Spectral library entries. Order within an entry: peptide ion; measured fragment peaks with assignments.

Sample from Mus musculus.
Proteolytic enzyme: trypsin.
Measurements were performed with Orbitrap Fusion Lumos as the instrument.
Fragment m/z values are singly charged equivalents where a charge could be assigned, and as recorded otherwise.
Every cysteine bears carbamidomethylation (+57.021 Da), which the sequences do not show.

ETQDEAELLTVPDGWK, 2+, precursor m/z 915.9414
- 602.294 1000 [y(5)]
- 802.409 259 [y(7)]
- 1229.649 253
- 1028.574 195 [y(9)]
- 390.214 187 [y(3)]
- 456.177 187 [b(4)-H2O]
- 1157.616 132 [y(10)]
- 428.191 131
- 701.358 130 [y(6)]
- 156.076 125
- 200.139 112
- 323.136 96
- 1228.664 95 [y(11)]
- 183.112 88
- 178.262 84
- 585.214 74 [b(5)-H2O]
- 270.108 74 [int. PDG]
- 505.247 73 [y(4)]
- 484.250 70
- 341.146 66 [b(3)-H2O]
- 213.086 65 [b(2)-H2O]
- 584.287 62 [y(5)-H2O]
- 385.180 61
- 245.077 54 [int. DE]
- 244.092 53 [int. QD]
- 785.301 52 [b(7)-H2O]
- 439.236 51
- 1472.734 51 [y(13)]
- 410.175 49
- 656.256 49 [b(6)-H2O]
- 227.112 49
- 316.115 48 [int. DEA]
- 314.169 46 [int. AEL]
- 159.092 46 [immonium W]
- 147.113 45 [y(1)]
- 230.113 43 [int. TQ]
- 195.076 43
- 1384.576 40
- 326.146 39
- 356.109 37
- 297.154 37
- 345.141 36 [int. TQD]
- 298.145 35
- 1357.717 35 [y(12)]
- 185.092 34
- 228.135 32
- 427.148 31
- 373.134 30 [int. QDE]
- 155.118 29
- 201.087 29 [int. EA]
- 297.119 29
- 583.323 29
- 333.189 29 [y(2)]
- 202.082 28
- 227.065 28 [int. DE-H2O]
- 261.123 27
- 374.211 26
- 892.433 26
- 674.266 26 [b(6)]
- 243.134 26 [int. EL]
- 156.089 25
- 1100.526 25
- 985.479 25
- 182.129 25
ID confidence: 0.99

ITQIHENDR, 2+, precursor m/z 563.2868
- 720.417 1000
- 175.119 751 [y(1)]
- 670.291 718 [y(5)]
- 385.257 564
- 783.377 492 [y(6)]
- 500.284 375
- 506.746 356 [y(8)++]
- 247.108 304
- 967.461 290
- 848.474 290
- 546.298 265
- 911.433 261 [y(7)]
- 533.233 248 [y(4)]
- 275.101 221
- 259.075 205
- 495.227 204
- 325.188 201 [b(3)-H2O]
- 342.177 197
- 403.161 195
- 723.342 188
- 129.102 183
- 831.444 182
- 831.450 172
- 136.075 164
- 545.296 163
- 870.406 161
- 230.114 159
- 110.071 158 [immonium H]
- 594.294 155
- 521.776 153
- 447.709 152 [y(7)-NH3++]
- 435.225 148
- 197.128 148 [b(2)-H2O]
- 335.649 148 [y(5)++]
- 348.189 136
- 447.215 135 [y(7)-H2O++]
- 254.150 133
- 195.077 131
- 147.113 128
- 178.053 126
- 1012.475 125 [y(8)]
- 213.087 123
- 158.092 121 [y(1)-NH3]
- 305.161 118
- 286.151 114
- 258.105 114
- 277.087 108
- 196.061 106
- 894.412 106 [y(7)-NH3]
- 522.310 105
- 659.334 104
- 530.295 99
- 187.144 98 [a(2)]
- 382.245 98
- 290.150 97 [y(2)]
- 226.155 97
- 415.735 96
- 417.195 92
- 431.223 88
- 435.711 87
- 167.082 87
- 214.156 87
- 724.365 84
- 623.366 83
ID confidence: 0.99

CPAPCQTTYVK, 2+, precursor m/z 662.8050
- 996.480 1000 [y(8)]
- 329.128 910 [b(3)]
- 211.143 450
- 1067.514 254 [y(9)]
- 550.265 205
- 183.148 205
- 499.247 198 [y(8)++ iso1]
- 323.135 196
- 340.162 196
- 498.744 193 [y(8)++]
- 258.091 177 [b(2)]
- 421.209 169
- 147.112 156 [y(1)]
- 532.249 155
- 548.189 147
- 136.075 138 [immonium Y]
- 322.151 137
- 408.224 132
- 436.221 124
- 339.202 122
- 619.228 120
- 303.145 115
- 320.172 114
- 284.106 113
- 221.092 111
- 268.166 103
- 899.424 101 [y(7)]
- 178.286 101
- 324.229 100
- 133.042 93 [a(1)]
- 129.102 92 [y(1)-H2O]
- 241.063 88
- 312.100 84
- 178.053 83
- 386.149 83 [int. PCQ]
- 344.182 80
- 213.068 79
- 507.255 79
- 733.297 77
- 230.096 72 [a(2)]
- 332.124 72
- 130.086 70 [y(1)-NH3]
- 654.297 70 [precursor-H2O++ iso1]
- 645.211 68
- 141.102 66 [int. PA-CO]
- 246.180 65 [y(2)]
- 242.150 64
- 169.097 62 [int. PA]
- 645.333 60
- 560.191 57
- 611.338 56 [y(5)]
- 193.097 55
- 479.260 55
- 898.353 52 [b(8)-H2O]
- 391.198 51
- 228.135 50
- 653.801 50 [precursor-H2O++]
- 739.395 50 [y(6)]
- 751.314 50
- 270.089 49
- 583.289 48
- 601.220 45
- 213.089 43
- 534.763 43
ID confidence: 0.99

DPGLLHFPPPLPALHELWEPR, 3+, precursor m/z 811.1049
- 1077.615 1000
- 1651.895 782 [y(14)]
- 1247.651 709 [y(10)]
- 780.405 276 [b(7)]
- 777.922 264 [y(13)++]
- 272.172 213 [y(2)]
- 682.399 181
- 539.309 164
- 1457.800 154 [y(12)]
- 829.425 153 [y(6)]
- 966.483 144 [y(7)]
- 909.517 139
- 483.743 137 [y(7)++]
- 773.096 123
- 1190.706 121
- 1420.792 120
- 1380.717 107
- 980.558 103
- 665.376 97 [int. PGLLHF]
- 700.380 97 [y(5)]
- 178.291 93
- 899.991 92 [y(15)++]
- 215.140 91 [int. EL-CO]
- 1291.739 91
- 225.124 81 [int. EL-H2O]
- 340.149 81
- 710.905 80
- 899.445 77
- 1554.833 76 [y(13)]
- 1069.608 75
- 439.233 72 [b(8)++]
- 487.757 70 [b(9)++]
- 1184.643 67 [b(11)]
- 881.435 64
- 967.471 63
- 169.097 63 [int. PA]
- 587.291 60 [y(4)]
- 1060.581 57
- 496.173 56
- 633.336 56 [b(6)]
- 243.133 55 [int. EL]
- 283.141 54
- 178.299 51
- 414.131 51
- 255.145 50 [y(2)-NH3]
- 649.315 49
- 197.128 46
- 405.246 46
- 216.950 44
- 197.838 40
- 166.096 36
ID confidence: 0.99